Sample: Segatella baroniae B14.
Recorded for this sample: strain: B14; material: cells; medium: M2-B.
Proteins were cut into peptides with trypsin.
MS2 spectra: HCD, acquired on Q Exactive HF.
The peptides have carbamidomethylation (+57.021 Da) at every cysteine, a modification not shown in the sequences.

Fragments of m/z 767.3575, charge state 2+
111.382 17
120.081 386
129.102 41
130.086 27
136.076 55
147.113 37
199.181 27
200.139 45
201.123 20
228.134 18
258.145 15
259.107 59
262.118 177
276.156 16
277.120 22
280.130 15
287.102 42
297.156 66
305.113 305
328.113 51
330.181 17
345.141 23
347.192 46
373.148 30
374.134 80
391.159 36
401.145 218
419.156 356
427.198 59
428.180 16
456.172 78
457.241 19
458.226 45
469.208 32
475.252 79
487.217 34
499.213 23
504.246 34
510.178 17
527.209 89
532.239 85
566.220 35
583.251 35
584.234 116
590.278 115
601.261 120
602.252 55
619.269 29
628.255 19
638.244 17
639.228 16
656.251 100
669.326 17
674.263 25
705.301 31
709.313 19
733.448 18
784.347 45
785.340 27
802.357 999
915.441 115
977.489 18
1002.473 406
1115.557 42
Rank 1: (fo)-EFNISIPDDQAEK, high, 85%
Modified residues: formylation on the N-terminus
Formula: C66H100N16O26
Monoisotopic mass: 1532.6995 Da
Bond coverage: 11 of 12
From protein: Acyl carrier protein (acpP, D8DXQ0)
Position in protein: 50-62
Organism: Segatella baroniae
Observed mass: 1532.700 Da
Peak labels: {"147.113": "y1+", "276.156": "y2+", "347.192": "y3+", "475.252": "y4+", "590.278": "y5+", "705.301": "y6+", "802.357": "y7+", "915.441": "y8+", "458.226": "y8++", "1002.473": "y9+", "1115.557": "y10+", "305.113": "b2+", "419.156": "b3+", "532.239": "b4+", "619.269": "b5+", "129.102": "y1-H2O+", "130.086": "y1-NH3+", "258.145": "y2-H2O+", "457.241": "y4-H2O+", "784.347": "y7-H2O+", "287.102": "b2-H2O+", "401.145": "b3-H2O+", "601.261": "b5-H2O+", "277.120": "a2+", "391.159": "a3+", "504.246": "a4+", "200.139": "int. NI-CO", "201.123": "int. IS", "228.134": "int. NI", "262.118": "int. FN", "328.113": "int. PDD", "456.172": "int. PDDQ", "527.209": "int. PDDQA", "656.251": "int. PDDQAE", "120.081": "immonium F"}